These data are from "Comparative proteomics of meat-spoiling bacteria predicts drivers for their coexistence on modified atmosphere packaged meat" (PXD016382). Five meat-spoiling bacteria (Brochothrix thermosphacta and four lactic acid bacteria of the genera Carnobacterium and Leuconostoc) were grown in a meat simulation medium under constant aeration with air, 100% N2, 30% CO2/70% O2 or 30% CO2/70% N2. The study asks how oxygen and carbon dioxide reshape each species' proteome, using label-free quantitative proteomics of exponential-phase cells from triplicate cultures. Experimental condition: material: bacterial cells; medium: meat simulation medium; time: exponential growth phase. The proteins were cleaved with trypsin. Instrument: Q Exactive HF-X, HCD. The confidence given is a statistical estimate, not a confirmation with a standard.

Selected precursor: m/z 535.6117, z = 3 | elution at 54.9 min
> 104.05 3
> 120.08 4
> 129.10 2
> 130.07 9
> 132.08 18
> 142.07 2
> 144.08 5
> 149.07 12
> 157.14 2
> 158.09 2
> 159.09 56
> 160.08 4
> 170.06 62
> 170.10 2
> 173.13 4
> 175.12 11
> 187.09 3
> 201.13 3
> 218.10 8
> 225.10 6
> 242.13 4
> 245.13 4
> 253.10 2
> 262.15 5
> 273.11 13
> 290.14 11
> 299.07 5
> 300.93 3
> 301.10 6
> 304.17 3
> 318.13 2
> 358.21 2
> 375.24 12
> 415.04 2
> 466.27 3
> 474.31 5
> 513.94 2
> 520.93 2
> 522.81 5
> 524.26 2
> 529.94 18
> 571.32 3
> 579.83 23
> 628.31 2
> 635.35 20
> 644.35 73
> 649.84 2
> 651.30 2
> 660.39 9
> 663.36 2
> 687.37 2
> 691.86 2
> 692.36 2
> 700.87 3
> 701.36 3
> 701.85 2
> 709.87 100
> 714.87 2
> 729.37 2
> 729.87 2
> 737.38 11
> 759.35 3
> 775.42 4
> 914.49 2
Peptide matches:
* WMENIRDWVISR [very high]
Monoisotopic mass: 1603.7929 Da
Precursor error: +12.7 ppm
Residues whose order the peaks leave open: none
Annotation:
  104.05 immonium M
  158.09 y1-NH3
  159.09 immonium W
  173.13 int IS-CO
  175.12 y1
  201.13 int IS
  245.13 y2-NH3
  262.15 y2
  290.14 a2
  318.13 b2
  358.21 y3-NH3
  375.24 y3
  466.27 y7^2+
  474.31 y4
  522.81 y8^2+
  529.94 p-NH3^3+
  571.32 y9-NH3^2+
  579.83 y9^2+
  635.35 y10-H2O^2+
  644.35 y10^2+
  660.39 y5
  700.87 y11-H2O^2+
  701.36 y11-NH3^2+
  709.87 y11^2+
  775.42 y6
  914.49 y7-NH3